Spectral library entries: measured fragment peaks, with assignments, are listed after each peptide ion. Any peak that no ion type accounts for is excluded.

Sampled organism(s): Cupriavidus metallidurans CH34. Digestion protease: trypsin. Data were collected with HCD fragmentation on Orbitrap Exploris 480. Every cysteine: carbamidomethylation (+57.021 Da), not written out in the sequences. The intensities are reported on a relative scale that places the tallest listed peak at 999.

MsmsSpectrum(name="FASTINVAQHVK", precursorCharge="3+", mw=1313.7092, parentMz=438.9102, peaks={147.112: (234, "y1"), 161.092: (170, "internal-ST-28"), 171.077: (186, "internal-ST-18"), 189.087: (306, "internal-ST"), 191.118: (999, "a2"), 219.112: (486, "b2"), 228.134: (157, "internal-IN"), 237.135: (289, "internal-HV"), 246.181: (226, "y2"), 288.134: (145, "b3-18"), 383.240: (481, "y3"), 389.177: (202, "b4-18"), 436.231: (283, "internal-VAQH"), 511.297: (191, "y4"), 582.336: (900, "y5"), 681.408: (413, "y6"), 778.415: (142, "y7-17"), 795.446: (716, "y7")})
Estimated confidence: 0.99

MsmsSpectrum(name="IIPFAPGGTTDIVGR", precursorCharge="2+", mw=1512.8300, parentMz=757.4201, peaks={159.076: (81, "internal-GT"), 169.097: (120, "internal-AP"), 175.119: (90, "y1"), 199.181: (226, "a2"), 201.123: (55, "internal-DI-28"), 217.133: (541, "internal-PF-28"), 227.176: (86, "b2"), 229.118: (70, "internal-DI"), 232.140: (56, "y2"), 245.128: (578, "internal-PF"), 316.165: (494, "internal-PFA"), 444.292: (111, "y4"), 486.762: (170, "y10(2+)"), 522.277: (128, "y11(2+)"), 818.433: (61, "y8"), 875.452: (168, "y9"), 955.501: (59, "y10-17"), 972.511: (999, "y10"), 1043.550: (231, "y11"), 1190.608: (100, "y12"), 1287.659: (180, "y13")})
Estimated confidence: 0.99